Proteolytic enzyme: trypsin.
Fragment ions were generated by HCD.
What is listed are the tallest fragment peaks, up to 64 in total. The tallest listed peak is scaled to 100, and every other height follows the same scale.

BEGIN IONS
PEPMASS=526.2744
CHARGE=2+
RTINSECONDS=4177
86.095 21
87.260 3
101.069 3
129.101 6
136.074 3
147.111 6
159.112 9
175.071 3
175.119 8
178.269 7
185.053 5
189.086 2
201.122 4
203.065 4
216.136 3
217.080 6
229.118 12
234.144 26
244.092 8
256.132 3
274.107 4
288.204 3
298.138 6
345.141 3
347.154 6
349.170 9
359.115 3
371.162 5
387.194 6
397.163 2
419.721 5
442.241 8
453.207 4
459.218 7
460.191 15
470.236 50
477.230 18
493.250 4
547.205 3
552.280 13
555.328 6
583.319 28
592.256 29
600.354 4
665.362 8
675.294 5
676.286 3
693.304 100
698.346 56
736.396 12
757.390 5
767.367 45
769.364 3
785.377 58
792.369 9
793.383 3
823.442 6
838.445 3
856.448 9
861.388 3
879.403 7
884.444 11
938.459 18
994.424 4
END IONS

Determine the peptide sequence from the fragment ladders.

The precursor is at m/z 526.2744, its charge is 2+, and its neutral mass is 1050.534 Da.

y ladder, starting at 19.018 for water plus a proton, read from the C-terminus:
y1 175.119: +156.101 = R
y3 453.207: +278.088 = a gap (could be D + Y, or M + M(+15.99), in either order)
y4 552.280: +99.073 = V
y5 665.362: +113.082 = L/I
y6 736.396: +71.034 = A
y7 823.442: +87.046 = S
y8 938.459: +115.017 = tentatively D
From: last y ion; to: whole peptide (MH+); difference: 113.08 = L/I

The b ions, taken from the N-terminus, build up from a proton (1.007):
b2 229.118: +228.111 = a gap (could be D + L/I, or E + V, or M + P, in either order)
b4 387.194: +158.076 = a gap (could be A + S, or G + T, in either order)

Putting the steps together: L[gap 115.017]SALV[gap 278.088]R. This is not a full sequence. I and L are not distinguished.

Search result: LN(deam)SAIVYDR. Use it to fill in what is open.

The gap of 115.017 is N(deam), calculated 115.027.
The gap of 278.088 is YD, calculated 278.090.
The peptide's calculated mass is 1050.535 Da.

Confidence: 99%
Peak assignments:
- imm L/I, 86.095
- imm Y, 136.074
- y1, 175.119
- a2, 201.122
- b2, 229.118
- b3-H2O, 298.138
- b4, 387.194
- y3, 453.207
- y4, 552.280
- y5, 665.362
- y6, 736.396
- y7, 823.442
- y8, 938.459